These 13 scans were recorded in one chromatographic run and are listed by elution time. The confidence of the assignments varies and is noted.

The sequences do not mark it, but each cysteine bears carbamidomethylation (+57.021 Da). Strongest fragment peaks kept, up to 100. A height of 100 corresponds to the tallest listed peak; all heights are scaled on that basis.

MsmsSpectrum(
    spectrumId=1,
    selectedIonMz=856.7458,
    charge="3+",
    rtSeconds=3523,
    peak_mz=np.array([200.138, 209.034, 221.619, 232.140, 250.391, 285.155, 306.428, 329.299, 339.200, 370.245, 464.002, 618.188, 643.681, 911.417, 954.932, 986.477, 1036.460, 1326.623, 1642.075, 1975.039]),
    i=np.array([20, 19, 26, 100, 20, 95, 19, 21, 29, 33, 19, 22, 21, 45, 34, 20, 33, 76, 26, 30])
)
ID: IGNLVYSPSSSHPDQPVNLSEN[Deamidated]GR
Reliability: 90%
Other possibilities: none in contention
Annotation: 232.140 y2, 285.155 b3, 1326.623 y12, 911.417 y17^2, 954.932 y18^2, 1036.460 y19^2, 986.477 y9

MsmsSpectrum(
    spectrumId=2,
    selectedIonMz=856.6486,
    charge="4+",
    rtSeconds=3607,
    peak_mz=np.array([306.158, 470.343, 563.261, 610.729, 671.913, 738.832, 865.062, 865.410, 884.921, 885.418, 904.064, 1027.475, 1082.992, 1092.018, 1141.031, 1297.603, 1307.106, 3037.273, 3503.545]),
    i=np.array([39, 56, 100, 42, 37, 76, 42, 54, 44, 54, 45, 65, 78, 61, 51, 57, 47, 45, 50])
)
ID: AQANESLDGPSAVQVADRHPGPFEAQADQEMR with an M+2 precursor
Reliability: 55%
Other possibilities: none of these 45%
Annotation: 563.261 y4, 1082.992 y19-NH3^2, 1027.475 y18^2, 885.418 y15^2 iso1, 1141.031 y20^2, 884.921 y15^2, 865.062 y24^3, 306.158 y2

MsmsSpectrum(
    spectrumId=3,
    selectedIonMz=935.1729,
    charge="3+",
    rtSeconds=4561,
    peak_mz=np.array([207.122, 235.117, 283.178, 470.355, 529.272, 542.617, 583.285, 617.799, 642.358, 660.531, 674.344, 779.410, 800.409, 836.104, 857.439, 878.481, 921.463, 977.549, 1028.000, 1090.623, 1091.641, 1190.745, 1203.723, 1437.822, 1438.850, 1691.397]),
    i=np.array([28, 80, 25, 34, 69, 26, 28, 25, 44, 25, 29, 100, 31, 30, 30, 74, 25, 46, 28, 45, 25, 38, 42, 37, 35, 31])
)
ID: ATSGHGYGHAILSLPHLLVVHLPEAGR with an M+1 precursor
Reliability: 90%
Other possibilities: none in contention
Annotation: 779.410 y7, 235.117 internal-PH, 878.481 y8, 529.272 y5, 977.549 y9, 1090.623 y10, 642.358 y6, 1203.723 y11, 1437.822 y13, 800.409 b16^2, 674.344 b14-H2O^2, 207.122 internal-PH-CO, 583.285 b12^2, 617.799 b13-H2O^2

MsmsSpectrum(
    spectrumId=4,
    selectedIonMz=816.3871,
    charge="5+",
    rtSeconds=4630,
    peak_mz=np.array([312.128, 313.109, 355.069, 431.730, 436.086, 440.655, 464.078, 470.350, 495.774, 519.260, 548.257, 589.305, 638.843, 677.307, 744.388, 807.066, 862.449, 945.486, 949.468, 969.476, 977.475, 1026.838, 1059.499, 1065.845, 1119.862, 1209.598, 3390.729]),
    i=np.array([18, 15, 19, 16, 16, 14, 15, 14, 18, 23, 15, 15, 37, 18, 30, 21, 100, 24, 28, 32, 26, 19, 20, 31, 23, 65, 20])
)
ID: GASNMFLYDSSAETGKPLTTHQWYDGTQKPWEFKR with an M+1 precursor
Reliability: 60%
Other possibilities: none of these 40%
Annotation: 862.449 y6, 1209.598 y19^2, 638.843 y10^2, 1026.838 y26^3, 312.128 b4-H2O, 495.774 y7^2, 431.730 y6^2, 313.109 b4-NH3

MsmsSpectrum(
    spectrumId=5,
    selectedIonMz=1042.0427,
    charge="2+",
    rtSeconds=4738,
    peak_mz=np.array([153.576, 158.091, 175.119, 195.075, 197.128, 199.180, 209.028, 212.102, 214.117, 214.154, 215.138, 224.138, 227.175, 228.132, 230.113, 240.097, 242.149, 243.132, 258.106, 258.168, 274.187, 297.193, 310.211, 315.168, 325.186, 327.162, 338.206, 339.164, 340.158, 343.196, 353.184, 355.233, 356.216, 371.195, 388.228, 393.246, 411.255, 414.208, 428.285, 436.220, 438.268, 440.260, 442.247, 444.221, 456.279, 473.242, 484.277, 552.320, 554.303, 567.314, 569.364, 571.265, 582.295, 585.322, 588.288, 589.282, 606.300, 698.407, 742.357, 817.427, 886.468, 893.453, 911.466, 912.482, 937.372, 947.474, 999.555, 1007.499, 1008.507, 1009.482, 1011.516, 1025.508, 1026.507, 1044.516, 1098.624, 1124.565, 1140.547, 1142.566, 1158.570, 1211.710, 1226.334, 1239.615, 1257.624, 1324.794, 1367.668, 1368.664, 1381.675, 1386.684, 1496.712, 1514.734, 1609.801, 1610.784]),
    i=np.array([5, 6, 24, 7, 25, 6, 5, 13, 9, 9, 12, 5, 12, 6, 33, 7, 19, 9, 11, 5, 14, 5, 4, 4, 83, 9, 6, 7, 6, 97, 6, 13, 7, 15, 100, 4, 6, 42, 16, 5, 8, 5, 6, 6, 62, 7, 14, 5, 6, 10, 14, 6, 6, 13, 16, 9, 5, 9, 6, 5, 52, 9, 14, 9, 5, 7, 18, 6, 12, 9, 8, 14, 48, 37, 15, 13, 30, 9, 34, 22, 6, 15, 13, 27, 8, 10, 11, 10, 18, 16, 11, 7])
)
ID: ITQLIEQVNPGGQVW[Dioxidation]NVR
Reliability: 90%
Other possibilities: none in contention
Annotation: 388.228 y3, 343.196 b3, 325.186 b3-H2O, 456.279 b4, 1044.516 y9, 1158.570 y10, 230.113 internal-TQ, 197.128 b2-H2O, 175.119 y1, 242.149 internal-QL, 1496.712 y13-H2O, 1514.734 y13, 428.285 a4, 588.288 y4-H2O, 274.187 y2, 569.364 b5, 484.277 internal-QLIE, 212.102 internal-NP, 1257.624 y11, 355.233 internal-QLI, 227.175 internal-LI, 215.138 b2, 258.106 internal-EQ, 1609.801 y14-H2O, 1368.664 y12-NH3, 698.407 b6, 214.117 internal-VN, 214.154 internal-QL-CO, 243.132 internal-IE, 438.268 b4-H2O, 1610.784 y14-NH3, 240.097 internal-EQ-H2O, 356.216 internal-LIE, 947.474 y8, 571.265 y10-NH3^2, 158.091 y1-NH3, 199.180 internal-LI-CO, 228.132 internal-QV, 338.206 internal-LIE-H2O, 606.300 y4

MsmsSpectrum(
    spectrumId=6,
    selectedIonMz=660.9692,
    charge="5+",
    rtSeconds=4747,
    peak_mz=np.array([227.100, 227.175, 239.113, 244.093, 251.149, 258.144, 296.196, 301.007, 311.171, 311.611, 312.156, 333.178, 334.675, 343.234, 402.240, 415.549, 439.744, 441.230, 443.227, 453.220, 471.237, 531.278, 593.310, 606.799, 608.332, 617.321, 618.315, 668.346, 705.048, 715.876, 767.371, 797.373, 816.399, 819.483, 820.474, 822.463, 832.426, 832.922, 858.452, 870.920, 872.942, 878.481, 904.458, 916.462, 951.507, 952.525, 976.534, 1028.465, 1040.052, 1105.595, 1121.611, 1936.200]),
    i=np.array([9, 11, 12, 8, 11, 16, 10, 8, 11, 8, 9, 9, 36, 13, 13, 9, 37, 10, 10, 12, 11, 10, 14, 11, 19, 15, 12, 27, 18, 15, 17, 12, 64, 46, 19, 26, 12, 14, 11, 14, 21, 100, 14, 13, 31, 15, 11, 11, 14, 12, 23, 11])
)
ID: LLNRPPAGPLGTPEEIHTTILTVPLHELNR with an M+2 precursor
Reliability: 60%
Other possibilities: none of these 40%
Annotation: 878.481 y7, 819.483 b8, 439.744 y7^2, 334.675 y5^2, 668.346 y5, 822.463 y14^2, 402.240 y3, 227.175 b2, 531.278 y4

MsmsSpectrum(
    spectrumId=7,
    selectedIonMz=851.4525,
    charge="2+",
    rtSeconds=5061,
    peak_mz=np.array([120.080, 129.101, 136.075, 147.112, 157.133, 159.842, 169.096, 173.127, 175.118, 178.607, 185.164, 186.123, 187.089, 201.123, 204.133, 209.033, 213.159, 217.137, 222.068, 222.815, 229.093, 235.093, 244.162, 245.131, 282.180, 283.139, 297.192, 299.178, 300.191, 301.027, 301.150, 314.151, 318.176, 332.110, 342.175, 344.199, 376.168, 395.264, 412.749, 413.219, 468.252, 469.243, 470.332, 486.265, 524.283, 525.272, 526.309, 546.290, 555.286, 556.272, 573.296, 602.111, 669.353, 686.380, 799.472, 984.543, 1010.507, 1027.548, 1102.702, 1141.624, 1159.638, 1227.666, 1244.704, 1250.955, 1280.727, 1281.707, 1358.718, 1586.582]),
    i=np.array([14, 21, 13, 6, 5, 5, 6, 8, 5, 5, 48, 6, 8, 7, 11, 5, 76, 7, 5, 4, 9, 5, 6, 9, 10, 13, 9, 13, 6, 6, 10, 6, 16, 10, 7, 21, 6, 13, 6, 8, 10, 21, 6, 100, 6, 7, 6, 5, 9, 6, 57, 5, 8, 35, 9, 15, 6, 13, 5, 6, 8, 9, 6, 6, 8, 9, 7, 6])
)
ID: VLMMSINNILSPANGK
Reliability: 99%
Other possibilities: none in contention
Annotation: 486.265 y5, 213.159 b2, 573.296 y6, 185.164 a2, 686.380 y7, 129.101 y1-H2O, 344.199 b3, 469.243 y5-NH3, 318.176 y3, 1027.548 y10, 283.139 internal-PAN, 204.133 y2, 301.150 y3-NH3, 555.286 y6-H2O, 245.131 internal-LM, 229.093 internal-NN, 1227.666 y12, 173.127 internal-SI-CO, 669.353 y7-NH3, 342.175 internal-INN, 201.123 internal-SI, 217.137 internal-LM-CO, 556.272 y6-NH3, 186.123 y2-H2O, 376.168 internal-LMM, 169.096 internal-PA, 147.112 y1

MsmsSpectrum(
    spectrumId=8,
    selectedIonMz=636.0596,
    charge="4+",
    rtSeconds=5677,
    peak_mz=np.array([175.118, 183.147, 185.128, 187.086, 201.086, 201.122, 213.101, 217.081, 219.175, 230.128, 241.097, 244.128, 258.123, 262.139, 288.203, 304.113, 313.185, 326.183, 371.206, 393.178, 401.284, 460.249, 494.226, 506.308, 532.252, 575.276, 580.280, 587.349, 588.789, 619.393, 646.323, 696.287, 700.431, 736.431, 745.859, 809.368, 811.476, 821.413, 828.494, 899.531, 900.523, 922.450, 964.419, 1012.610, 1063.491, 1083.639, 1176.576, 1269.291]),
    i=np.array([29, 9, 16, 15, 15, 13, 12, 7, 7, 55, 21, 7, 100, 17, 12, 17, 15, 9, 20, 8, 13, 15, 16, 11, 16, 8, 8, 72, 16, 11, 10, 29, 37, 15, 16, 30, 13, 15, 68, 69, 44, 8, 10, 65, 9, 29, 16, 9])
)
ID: AEFDLHNHVLWQQLLSDTMDK with an M+1 precursor
Reliability: 99%
Other possibilities: none in contention
Annotation: 809.368 y7, 696.287 y6, 304.113 internal-SDT, 262.139 y2, 1176.576 b10, 494.226 y4, 588.789 b10^2, 745.859 b12^2, 532.252 b9^2, 201.086 b2, 964.419 b8, 1063.491 b9, 922.450 y8, 580.280 b10-NH3^2, 393.178 y3, 244.128 y2-H2O

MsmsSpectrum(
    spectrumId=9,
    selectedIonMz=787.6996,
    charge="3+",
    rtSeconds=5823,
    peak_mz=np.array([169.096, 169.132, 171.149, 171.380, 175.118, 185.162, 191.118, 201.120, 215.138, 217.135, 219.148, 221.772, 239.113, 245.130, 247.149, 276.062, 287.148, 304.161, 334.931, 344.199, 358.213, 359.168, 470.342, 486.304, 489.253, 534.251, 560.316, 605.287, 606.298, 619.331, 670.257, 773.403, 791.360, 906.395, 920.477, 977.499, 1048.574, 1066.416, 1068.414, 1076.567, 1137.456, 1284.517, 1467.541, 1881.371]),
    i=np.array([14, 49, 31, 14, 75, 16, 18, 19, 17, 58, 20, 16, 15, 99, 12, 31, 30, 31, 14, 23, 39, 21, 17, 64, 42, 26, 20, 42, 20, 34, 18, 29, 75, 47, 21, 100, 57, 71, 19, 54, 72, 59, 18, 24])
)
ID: FRPAFPGFGVFACDWATEER with an M+1 precursor
Reliability: 99%
Other possibilities: none in contention
Annotation: 977.499 b9, 245.130 internal-FP, 791.360 y6, 175.118 y1, 1137.456 y9, 1066.416 y8, 1284.517 y10, 217.135 internal-FP-CO, 1048.574 a10, 1076.567 b10, 906.395 y7, 489.253 b9^2, 605.287 y5, 619.331 b5, 276.062 internal-CD, 304.161 y2, 287.148 b2-NH3, 773.403 b7, 534.251 y4, 359.168 internal-WAT, 920.477 b8, 201.120 b3^2, 169.096 internal-PA

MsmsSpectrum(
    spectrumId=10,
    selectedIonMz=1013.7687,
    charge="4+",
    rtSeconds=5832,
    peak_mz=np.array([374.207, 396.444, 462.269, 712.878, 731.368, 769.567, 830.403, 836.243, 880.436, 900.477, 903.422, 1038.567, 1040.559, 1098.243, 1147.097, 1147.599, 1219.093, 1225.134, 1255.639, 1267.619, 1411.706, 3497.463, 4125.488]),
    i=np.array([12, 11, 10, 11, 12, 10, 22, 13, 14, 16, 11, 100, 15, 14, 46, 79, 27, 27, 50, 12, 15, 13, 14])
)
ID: GFANLEQHIANAQAHGVPAVVAVNAFRDDPPAELAWVR with an M+1 precursor
Reliability: 45%
Other possibilities: GFAN[Deamidated]LEQHIANAQAHGVPAVVAVNAFRDDPPAELAWVR 5%; none of these 50%
The 1 Da shift has two readings: isotope or deamidation.
Annotation, assuming the first: 1038.567 y9, 1147.599 y21^2 iso1, 1147.097 y21^2, 1225.134 y23^2, 830.403 b16^2, 712.878 y12^2

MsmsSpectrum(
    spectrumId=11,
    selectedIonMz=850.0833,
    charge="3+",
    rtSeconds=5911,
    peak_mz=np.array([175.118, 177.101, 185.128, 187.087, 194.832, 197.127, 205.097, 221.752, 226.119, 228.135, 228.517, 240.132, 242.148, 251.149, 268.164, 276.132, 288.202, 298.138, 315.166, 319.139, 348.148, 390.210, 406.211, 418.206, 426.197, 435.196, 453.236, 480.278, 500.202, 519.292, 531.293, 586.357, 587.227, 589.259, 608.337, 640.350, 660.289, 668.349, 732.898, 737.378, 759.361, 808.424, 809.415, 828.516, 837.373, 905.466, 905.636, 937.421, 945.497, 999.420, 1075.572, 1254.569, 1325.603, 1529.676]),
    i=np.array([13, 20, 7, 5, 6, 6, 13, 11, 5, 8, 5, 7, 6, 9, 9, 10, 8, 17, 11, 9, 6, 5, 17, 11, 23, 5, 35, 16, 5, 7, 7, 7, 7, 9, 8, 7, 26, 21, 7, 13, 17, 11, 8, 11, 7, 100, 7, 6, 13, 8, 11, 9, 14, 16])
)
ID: GFNVLHPMGWDAFGLPAEQYAVK with an M+1 precursor
Reliability: 99%
Other possibilities: none in contention
Annotation: 905.466 y8, 453.236 y8^2, 426.197 internal-PAEQ, 668.349 b6, 177.101 a2, 298.138 internal-PAE, 480.278 y4, 1529.676 b14, 1325.603 b12, 737.378 y6, 205.097 b2, 808.424 y7, 1075.572 y10, 418.206 b4, 276.132 internal-AFG, 1254.569 b11, 589.259 internal-PAEQY, 319.139 b3, 268.164 internal-GLP, 251.149 internal-LH, 608.337 y5, 587.227 internal-PMGWD, 531.293 b5, 640.350 a6, 390.210 a4, 187.087 b2-H2O

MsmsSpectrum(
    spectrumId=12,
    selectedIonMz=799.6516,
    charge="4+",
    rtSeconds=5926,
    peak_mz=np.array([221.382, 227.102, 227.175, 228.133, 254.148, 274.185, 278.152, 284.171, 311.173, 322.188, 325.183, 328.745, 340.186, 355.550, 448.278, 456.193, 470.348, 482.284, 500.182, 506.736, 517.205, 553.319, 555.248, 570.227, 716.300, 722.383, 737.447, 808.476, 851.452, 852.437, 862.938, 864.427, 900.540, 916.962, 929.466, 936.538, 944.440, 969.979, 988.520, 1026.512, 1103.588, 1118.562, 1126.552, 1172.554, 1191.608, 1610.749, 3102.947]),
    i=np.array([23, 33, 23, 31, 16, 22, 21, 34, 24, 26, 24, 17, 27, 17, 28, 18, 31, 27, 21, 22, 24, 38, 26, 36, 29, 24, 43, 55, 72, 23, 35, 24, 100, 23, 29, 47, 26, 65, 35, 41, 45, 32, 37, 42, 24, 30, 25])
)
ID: QAAMDAQVQSLISQITTHVDLSQTETNHK with an M+1 precursor
Reliability: 90%
Other possibilities: none in contention
Annotation: 969.979 y17^2, 1172.554 y10, 1026.512 y18^2, 570.227 b6-H2O, 284.171 y2, 1610.749 y14, 716.300 b7, 944.440 y8, 517.205 b5, 722.383 y19^3, 500.182 b5-NH3

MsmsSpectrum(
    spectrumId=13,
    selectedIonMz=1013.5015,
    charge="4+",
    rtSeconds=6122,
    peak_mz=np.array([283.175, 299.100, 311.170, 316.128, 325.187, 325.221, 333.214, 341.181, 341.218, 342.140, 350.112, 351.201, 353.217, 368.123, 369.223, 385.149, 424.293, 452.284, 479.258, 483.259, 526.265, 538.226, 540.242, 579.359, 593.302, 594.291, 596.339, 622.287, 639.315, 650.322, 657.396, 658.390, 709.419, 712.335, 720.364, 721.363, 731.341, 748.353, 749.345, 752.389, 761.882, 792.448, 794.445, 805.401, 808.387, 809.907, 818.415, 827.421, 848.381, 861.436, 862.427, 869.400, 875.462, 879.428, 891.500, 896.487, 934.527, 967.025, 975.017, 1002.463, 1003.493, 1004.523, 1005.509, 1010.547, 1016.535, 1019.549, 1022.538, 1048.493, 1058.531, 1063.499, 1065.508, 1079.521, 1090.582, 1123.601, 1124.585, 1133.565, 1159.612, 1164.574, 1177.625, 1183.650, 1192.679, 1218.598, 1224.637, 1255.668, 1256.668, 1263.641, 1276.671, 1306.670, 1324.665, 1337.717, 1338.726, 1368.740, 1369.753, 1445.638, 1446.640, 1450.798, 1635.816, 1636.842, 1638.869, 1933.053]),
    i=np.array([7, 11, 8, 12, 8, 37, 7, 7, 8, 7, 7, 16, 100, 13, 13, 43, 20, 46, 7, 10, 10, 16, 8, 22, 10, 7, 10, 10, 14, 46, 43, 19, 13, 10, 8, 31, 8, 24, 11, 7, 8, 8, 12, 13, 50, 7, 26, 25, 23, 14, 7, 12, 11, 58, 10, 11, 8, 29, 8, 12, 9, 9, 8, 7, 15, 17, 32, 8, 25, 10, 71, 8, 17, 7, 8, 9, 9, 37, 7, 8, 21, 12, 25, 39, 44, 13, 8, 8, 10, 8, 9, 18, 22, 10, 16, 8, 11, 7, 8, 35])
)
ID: IVQSGVAHVQASFNNTIVTITDMSGN[Deamidated]TVVWASAGNQGFK with an M+1 precursor
Reliability: 60%
Other possibilities: IVQSGVAHVQASFN[Deamidated]NTIVTITDMSGNTVVWASAGNQGFK with an M+1 precursor 10%; IVQSGVAHVQASFNNTIVTITDMSGNTVVWASAGNQGFK with an M+2 precursor 10%; none of these 20%
The 1 Da shift has two readings: isotope or deamidation.
Annotation, assuming the first: 1065.508 y10, 879.428 y9, 808.387 y8, 650.322 y6, 1164.574 y11, 721.363 y7, 818.415 b16-H2O^2, 827.421 b16^2, 1019.549 b10, 351.201 y3, 1263.641 y12, 869.400 y17-NH3^2, 1635.816 b16-H2O, 891.500 b9, 593.302 y5, 1159.612 b12-H2O, 341.218 b3, 975.017 b19-H2O^2, 1306.670 b13-H2O, 479.258 y4, 1177.625 b12

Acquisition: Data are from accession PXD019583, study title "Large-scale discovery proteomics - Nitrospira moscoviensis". Derived from Nitrospira moscoviensis. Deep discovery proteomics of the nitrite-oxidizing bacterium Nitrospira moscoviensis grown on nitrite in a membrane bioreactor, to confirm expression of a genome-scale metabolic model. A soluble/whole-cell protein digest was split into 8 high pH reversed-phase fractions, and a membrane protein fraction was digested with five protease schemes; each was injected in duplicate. Sample conditions: run type: fraction series; strain: M-1; genome: NZ_CP011801.1; material: cells; medium: NOB mineral salts medium with nitrite; setting: membrane bioreactor, steady state; extract: soluble protein fraction, high pH reversed-phase fractionated; fraction: high pH fraction 8. The proteins had been digested by trypsin. MS instrument: Q Exactive.